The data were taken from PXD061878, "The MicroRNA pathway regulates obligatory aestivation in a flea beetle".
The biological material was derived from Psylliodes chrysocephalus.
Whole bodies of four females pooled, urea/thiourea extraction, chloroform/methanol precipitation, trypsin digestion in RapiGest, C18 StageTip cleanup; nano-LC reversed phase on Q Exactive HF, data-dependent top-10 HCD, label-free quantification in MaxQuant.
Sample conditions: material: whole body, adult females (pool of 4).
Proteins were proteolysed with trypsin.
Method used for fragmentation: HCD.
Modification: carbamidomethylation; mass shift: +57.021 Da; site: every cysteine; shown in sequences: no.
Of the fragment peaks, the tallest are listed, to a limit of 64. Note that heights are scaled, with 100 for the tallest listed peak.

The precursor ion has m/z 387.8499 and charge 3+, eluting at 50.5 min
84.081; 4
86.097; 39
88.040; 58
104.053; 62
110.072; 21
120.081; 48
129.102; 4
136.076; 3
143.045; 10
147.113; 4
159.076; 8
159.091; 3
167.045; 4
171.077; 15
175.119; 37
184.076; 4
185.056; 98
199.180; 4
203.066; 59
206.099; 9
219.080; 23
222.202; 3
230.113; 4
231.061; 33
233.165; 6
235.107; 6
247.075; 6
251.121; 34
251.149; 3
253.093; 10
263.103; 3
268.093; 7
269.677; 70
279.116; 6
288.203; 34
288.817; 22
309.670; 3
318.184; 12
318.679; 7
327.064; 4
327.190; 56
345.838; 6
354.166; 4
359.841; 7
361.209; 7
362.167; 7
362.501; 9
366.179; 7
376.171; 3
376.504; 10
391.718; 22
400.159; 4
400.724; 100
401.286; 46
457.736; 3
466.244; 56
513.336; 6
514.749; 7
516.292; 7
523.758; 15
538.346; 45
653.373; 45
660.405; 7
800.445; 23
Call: DDMFDHLIR - 99%
Mass error: -0.5 ppm
Intensity explained: 77%
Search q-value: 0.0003
Source protein: Peroxidase (PSYICH_LOCUS11006, A0A9P0GCZ4)
Location: 397-405
Organism: Psylliodes chrysocephalus
Residues whose order the peaks leave open: none
Peak identities:
y6^2: 400.724
y4^2: 269.677
Imm-M: 104.053
a2: 203.066
a1: 88.040
y7^2: 466.244
y5^2: 327.190
Imm-F: 120.081
y3: 401.286
y4: 538.346
y5: 653.373
Imm-L/I: 86.097
y1: 175.119
y2: 288.203
MF-CO internal: 251.121
b2: 231.061
DM-CO internal: 219.080
y6: 800.445
y6-H2O^2: 391.718
Imm-H: 110.072
y8^2: 523.758
y5-H2O^2: 318.184
DH internal: 253.093
y8-H2O^2: 514.749
DHL internal: 366.179
y5-NH3^2: 318.679
DM internal: 247.075
FD-CO internal: 235.107
MF internal: 279.116
FDH internal: 400.159
FD internal: 263.103
y7-NH3^2: 457.736
HL internal: 251.149